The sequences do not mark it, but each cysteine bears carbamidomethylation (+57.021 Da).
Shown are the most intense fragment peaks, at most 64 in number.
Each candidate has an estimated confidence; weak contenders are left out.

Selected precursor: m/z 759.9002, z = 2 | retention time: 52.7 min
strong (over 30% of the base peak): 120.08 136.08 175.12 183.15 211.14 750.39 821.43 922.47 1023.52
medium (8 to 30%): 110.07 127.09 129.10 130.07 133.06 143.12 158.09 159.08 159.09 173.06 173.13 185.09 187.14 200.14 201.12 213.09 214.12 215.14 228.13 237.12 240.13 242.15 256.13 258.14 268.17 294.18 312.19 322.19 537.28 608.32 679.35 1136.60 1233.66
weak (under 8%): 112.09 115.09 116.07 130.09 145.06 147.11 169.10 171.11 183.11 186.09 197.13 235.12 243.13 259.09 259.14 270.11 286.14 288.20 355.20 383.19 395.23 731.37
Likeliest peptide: N[+0.9840]GIPLTTAAAANFTR 98%
PTMs: deamidation on N1
Elemental formula: C66H107N19O22
Error: +1.3 ppm
Cleavages seen: 11 of 14
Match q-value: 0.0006
Ions assigned: 112.09 R-NH3 immonium, 120.08 F immonium, 143.12 internal GI-CO, 145.06 a2+, 158.09 y1-NH3+, 171.11 internal GI, 173.06 b2+, 175.12 y1+, 183.15 internal IP-CO, 186.09 internal AN, 187.14 internal LT-CO, 197.13 internal LT-H2O, 211.14 internal IP, 214.12 internal AAA, 215.14 internal LT, 258.14 a3+, 259.14 y2-NH3+, 268.17 internal GIP, 286.14 b3+, 294.18 internal PLT-H2O, 312.19 internal PLT, 355.20 a4+, 383.19 b4+, 537.28 y4+, 608.32 y5+, 679.35 y6+, 750.39 y7+, 821.43 y8+, 922.47 y9+, 1023.52 y10+, 1136.60 y11+, 1233.66 y12+

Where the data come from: The sample was digested using trypsin. Dissociation method: HCD.